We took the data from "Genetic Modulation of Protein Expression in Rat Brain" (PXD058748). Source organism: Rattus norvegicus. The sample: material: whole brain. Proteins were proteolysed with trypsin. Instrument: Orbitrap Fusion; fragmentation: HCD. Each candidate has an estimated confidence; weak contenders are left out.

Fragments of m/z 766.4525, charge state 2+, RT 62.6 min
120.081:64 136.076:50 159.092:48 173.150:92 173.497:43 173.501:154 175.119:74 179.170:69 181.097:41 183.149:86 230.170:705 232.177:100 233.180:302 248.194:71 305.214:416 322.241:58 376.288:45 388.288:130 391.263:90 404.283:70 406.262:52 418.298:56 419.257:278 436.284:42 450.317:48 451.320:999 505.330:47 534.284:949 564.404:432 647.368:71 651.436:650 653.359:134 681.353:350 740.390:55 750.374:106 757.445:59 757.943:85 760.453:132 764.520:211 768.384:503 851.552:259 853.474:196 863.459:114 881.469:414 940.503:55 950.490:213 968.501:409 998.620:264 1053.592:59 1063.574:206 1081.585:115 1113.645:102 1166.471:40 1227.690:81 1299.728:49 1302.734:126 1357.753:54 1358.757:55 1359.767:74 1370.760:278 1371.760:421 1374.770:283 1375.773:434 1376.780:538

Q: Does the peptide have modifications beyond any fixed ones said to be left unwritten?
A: Yes, it bears a TMTpro tag on the N-terminus and a TMTpro tag on K8.

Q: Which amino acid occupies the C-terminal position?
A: Lysine [K].

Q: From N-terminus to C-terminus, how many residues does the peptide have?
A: The peptide is 8 residues long.

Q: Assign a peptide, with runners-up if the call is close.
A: (tmtpro)-NDFSLSLK(tmtpro) (very strong)

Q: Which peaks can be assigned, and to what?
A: 120.081 immonium F | 305.214 tag ion | 391.263 a1 | 419.257 b1 | 451.320 y1 | 534.284 b2 | 564.404 y2 | 651.436 y3 | 653.359 a3 | 681.353 b3 | 740.390 a4 | 750.374 b4-H2O | 757.445 precursor-H2O++ | 757.943 precursor-NH3++ | 764.520 y4 | 768.384 b4 | 851.552 y5 | 853.474 a5 | 863.459 b5-H2O | 881.469 b5 | 940.503 a6 | 950.490 b6-H2O | 968.501 b6 | 998.620 y6 | 1053.592 a7 | 1063.574 b7-H2O | 1081.585 b7 | 1113.645 y7

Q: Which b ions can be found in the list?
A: b1, b2, b3, b4, b5, b6 and b7.

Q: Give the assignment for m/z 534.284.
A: The signal at m/z 534.284 corresponds to b2, namely the first 2 residues (ND), charge 1+.

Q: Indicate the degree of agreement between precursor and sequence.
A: The calculated m/z is 766.4524, so the error is +0.1 ppm.

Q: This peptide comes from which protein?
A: Src homology 2 domain containing F (Shf, F1M4K0), residues 416 to 423 (not unique: other genes encoding it, 1).